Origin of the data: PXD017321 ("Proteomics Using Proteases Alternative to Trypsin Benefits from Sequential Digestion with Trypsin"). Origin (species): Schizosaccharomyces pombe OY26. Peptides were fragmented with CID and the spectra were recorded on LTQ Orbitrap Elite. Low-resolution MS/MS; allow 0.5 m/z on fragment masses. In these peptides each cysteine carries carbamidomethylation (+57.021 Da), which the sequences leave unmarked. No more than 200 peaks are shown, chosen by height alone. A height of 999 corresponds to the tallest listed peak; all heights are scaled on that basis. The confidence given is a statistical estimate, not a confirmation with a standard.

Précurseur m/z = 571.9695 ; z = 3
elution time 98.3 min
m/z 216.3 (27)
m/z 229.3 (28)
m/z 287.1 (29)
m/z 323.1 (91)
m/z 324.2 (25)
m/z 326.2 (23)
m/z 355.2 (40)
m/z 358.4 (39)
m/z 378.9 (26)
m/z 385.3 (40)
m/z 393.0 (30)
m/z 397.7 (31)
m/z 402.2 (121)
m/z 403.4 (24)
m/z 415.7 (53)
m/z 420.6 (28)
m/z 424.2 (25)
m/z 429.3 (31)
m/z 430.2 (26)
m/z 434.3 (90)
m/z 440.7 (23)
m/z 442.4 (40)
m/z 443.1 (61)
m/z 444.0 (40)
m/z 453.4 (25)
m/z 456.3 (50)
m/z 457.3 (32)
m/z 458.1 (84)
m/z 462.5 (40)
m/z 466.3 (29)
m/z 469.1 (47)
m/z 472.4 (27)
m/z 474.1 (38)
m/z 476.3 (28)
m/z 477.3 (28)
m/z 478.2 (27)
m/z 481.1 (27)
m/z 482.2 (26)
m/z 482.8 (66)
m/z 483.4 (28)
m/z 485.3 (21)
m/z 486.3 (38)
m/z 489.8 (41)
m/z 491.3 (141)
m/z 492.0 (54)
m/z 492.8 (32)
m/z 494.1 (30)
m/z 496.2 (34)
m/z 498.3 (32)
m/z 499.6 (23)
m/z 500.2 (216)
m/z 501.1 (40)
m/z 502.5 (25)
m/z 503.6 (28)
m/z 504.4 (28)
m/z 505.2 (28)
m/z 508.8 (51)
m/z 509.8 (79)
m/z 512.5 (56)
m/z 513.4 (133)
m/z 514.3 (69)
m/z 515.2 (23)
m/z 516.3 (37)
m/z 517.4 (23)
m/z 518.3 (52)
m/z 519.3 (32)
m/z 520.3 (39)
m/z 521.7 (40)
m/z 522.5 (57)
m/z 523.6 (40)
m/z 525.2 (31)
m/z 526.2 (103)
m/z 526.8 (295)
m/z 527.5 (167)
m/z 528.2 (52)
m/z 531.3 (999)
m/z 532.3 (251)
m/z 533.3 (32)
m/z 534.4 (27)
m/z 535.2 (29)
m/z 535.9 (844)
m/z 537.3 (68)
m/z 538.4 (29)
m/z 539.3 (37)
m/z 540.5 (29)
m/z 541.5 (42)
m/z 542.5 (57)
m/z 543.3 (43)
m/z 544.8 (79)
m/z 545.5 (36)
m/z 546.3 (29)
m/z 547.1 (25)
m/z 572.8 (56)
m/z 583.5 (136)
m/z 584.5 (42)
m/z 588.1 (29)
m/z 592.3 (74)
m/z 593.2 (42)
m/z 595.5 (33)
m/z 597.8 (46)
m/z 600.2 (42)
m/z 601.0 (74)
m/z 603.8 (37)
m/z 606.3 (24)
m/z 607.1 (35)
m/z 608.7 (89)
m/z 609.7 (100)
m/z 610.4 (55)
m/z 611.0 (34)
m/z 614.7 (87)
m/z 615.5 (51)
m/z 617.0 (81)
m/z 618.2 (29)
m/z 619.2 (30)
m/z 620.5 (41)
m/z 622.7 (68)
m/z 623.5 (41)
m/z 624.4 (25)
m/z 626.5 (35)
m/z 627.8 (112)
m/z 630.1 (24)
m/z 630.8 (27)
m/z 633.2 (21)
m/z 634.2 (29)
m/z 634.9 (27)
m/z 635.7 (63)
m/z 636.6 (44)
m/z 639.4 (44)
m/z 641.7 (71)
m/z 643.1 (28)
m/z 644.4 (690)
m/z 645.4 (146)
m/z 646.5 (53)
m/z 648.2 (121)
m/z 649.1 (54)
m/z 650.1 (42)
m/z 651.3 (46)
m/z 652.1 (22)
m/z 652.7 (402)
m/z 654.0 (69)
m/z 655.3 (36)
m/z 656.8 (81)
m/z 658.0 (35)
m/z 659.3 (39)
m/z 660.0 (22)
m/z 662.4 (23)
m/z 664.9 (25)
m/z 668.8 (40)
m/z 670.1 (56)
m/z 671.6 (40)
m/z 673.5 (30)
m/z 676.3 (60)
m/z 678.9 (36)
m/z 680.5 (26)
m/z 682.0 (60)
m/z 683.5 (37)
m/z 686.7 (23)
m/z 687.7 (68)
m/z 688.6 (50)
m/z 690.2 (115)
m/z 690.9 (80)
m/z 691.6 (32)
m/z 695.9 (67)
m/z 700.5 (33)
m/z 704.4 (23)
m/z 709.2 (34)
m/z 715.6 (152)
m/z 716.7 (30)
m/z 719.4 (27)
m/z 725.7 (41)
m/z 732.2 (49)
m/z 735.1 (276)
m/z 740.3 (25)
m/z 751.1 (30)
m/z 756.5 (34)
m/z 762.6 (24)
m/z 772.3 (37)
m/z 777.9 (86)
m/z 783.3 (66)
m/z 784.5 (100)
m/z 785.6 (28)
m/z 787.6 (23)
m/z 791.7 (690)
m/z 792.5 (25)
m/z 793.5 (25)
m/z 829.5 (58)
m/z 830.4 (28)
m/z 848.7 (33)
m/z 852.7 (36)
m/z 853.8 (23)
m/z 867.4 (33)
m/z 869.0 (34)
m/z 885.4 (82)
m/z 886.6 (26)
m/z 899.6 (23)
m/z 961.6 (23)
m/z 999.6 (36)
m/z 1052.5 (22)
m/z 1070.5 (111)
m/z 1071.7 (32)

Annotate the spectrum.
y3 at 402.2 | y4 at 531.3 | y5 at 644.4 | y7 at 829.5 | b7 at 784.5 | b8 at 885.4 | b9 at 999.6 | b9^2 at 500.2 | b10 at 1070.5 | b10^2 at 535.9 | b12^2 at 656.8 | b13^2 at 735.1 | b14^2 at 791.7 | y12-H2O^2 at 690.9 | b8-H2O^2 at 434.3 | b9-H2O^2 at 491.3 | b10-H2O^2 at 526.8 | b11-H2O^2 at 583.5 | y9-H2O^2 or y4-H2O at 513.4 | y3 isotope at 403.4 | y4 isotope at 532.3 | y5 isotope at 645.4 | b7 isotope at 785.6 | y7 isotope at 830.4 | b10 isotope at 1071.7

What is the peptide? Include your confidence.
* DSLHFALTNALERLN - 99%

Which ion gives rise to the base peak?
For m/z 531.3, the assignment is y4: the last 4 residues (ERLN), charge 1+.

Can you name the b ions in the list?
b7, b8, b9, b10, b12, b13 and b14.